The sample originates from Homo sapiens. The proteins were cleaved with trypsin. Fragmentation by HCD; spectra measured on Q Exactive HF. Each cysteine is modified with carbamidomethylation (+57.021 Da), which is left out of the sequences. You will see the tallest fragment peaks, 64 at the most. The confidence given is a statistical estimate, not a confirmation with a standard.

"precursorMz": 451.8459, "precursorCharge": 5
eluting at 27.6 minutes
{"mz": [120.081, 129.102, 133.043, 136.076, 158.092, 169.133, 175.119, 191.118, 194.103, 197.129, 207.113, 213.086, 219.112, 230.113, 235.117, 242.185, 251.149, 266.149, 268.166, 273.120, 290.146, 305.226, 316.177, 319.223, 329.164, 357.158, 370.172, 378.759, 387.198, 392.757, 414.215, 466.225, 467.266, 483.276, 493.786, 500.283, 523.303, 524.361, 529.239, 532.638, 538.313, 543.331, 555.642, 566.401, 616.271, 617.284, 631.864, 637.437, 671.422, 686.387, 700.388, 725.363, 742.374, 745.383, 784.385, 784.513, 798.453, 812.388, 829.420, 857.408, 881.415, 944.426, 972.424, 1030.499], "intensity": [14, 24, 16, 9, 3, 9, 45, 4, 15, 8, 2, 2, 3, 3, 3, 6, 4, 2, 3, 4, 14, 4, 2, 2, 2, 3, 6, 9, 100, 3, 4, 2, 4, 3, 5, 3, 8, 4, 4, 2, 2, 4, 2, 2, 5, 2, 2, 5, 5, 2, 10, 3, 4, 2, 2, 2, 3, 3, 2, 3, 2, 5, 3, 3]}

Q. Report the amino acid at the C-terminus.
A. Arginine, written R.

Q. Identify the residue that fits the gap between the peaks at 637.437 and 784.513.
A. For a gap of 147.076, the match is phenylalanine (F), with residue mass 147.068.

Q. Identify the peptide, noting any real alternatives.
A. LKKPVAFSDYIHPVCLPDR, probability 99%

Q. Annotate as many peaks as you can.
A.
387.198	y3
175.119	y1
133.043	Imm-C(cam)
194.103	y3(2+)
120.081	Imm-F
290.146	y2
700.388	b12(2+)
169.133	int(PV-CO)
136.076	Imm-Y
197.129	int(PV)
242.185	b2
370.172	y3-NH3
637.437	b6
493.786	b9(2+)
273.120	y2-NH3
191.118	int(AF-CO)
467.266	b12(3+)
414.215	int(YIH)
251.149	int(IH)
529.239	int(DYIH)
268.166	int(PVA)
500.283	y4
392.757	b7(2+)
357.158	int(PVC)
235.117	int(HP)
158.092	y1-NH3
798.453	b14(2+)
219.112	int(AF)
784.513	b7
631.864	b11(2+)
566.401	b5
213.086	int(PD)
319.223	b6(2+)
532.638	b14(3+)

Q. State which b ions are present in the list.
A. b2, b5, b6, b7, b9, b11, b12 and b14.